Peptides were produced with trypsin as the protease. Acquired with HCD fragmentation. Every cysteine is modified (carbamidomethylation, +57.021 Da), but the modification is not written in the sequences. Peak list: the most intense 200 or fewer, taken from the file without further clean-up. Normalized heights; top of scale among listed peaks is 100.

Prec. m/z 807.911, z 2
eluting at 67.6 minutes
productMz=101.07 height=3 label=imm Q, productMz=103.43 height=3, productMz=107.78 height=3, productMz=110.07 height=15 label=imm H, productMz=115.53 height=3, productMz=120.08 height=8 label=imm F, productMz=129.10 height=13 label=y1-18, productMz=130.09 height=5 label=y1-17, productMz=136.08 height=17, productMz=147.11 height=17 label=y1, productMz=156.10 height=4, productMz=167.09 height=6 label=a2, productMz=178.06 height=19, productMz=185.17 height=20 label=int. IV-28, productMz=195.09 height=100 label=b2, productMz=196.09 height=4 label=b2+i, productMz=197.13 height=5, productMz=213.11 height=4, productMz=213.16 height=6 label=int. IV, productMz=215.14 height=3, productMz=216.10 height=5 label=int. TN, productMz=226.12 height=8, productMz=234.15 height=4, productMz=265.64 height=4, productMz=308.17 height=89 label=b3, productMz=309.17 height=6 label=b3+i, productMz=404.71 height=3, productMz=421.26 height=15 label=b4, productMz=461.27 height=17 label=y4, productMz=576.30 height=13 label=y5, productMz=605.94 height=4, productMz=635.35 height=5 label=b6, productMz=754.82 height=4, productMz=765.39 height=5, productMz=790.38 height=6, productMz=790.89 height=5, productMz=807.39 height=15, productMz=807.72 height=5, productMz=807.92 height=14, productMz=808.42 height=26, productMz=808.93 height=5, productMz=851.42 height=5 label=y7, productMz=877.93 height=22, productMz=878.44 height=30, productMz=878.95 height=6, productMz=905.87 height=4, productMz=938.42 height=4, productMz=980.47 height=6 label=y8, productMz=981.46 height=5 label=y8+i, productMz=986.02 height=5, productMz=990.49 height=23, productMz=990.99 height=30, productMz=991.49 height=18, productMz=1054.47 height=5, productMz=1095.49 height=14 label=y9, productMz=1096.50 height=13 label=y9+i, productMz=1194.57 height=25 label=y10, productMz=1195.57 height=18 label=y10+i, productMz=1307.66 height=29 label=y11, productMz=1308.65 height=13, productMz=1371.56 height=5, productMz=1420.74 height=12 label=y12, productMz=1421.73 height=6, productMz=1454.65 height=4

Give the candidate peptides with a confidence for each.
GHIIVDEFQN[+0.9840]TNVK (confidence 95%)

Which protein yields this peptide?
Glutathione reductase, mitochondrial (GSR, P00390), residues 355 to 368.